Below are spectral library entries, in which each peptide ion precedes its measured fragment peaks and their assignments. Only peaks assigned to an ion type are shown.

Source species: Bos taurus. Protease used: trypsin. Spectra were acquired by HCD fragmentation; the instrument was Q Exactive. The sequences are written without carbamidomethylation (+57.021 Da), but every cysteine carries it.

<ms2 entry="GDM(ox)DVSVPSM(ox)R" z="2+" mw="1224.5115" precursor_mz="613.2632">
<m_z>906.4363 842.4331 791.4078 692.3403 628.3406 605.3037 603.2122 541.3132 534.1868 506.2455 470.1852 442.2432 435.1196 417.1090 409.1843 320.0906 256.0918 175.1195</m_z>
<abundance>23 11 17 90 61 30 9 12 18 100 11 51 31 9 14 15 6 23</abundance>
<ion>"y8" "y8-64" "y7" "y6" "y6-64" "y5" "b6-18" "y5-64" "b5" "y4" "b5-64" "y4-64" "b4" "b4-18" "y3" "b3" "b3-64" "y1"</ion>
</ms2>
Assignment confidence: secure, 99%